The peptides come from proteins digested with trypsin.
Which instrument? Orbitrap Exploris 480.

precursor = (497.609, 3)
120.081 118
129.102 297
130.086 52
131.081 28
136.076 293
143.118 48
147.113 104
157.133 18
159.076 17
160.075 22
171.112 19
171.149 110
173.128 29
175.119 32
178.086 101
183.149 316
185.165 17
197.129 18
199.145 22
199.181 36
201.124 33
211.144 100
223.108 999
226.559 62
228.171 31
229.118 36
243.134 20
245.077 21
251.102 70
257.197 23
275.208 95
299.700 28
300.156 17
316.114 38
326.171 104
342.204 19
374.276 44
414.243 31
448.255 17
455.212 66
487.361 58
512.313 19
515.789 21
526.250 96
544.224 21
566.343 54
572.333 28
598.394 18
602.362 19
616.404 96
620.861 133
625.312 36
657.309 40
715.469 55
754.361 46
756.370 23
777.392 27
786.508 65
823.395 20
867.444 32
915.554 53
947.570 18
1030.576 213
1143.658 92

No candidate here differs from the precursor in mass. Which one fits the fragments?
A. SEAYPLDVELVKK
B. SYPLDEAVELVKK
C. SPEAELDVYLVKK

B, namely SYPLDEAVELVKK.

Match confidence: 0.99
Fragment matches: y1 (147.11), y2 (275.21), y3 (374.28), y4 (487.36), y5 (616.40), y6 (715.47), y7 (786.51), y8 (915.55), y9 (1030.58), y9(2+) (515.79), y10 (1143.66), y10(2+) (572.33), y11(2+) (620.86), y11(3+) (414.24), b2 (251.10), y1-H2O (129.10), y1-NH3 (130.09), y2-H2O (257.20), y5-H2O (598.39), y5-H2O(2+) (299.70), a2 (223.11), int AV-CO (143.12), int AV (171.11), int PL-CO (183.15), int LD-CO (201.12), int PL (211.14), int VK (228.17), int LD (229.12), int EL (243.13), int DE (245.08), int EAV (300.16), int DEA (316.11), int PLD (326.17), int VEL (342.20), int PLDE (455.21), int PLDEA (526.25), imm(Y) (136.08)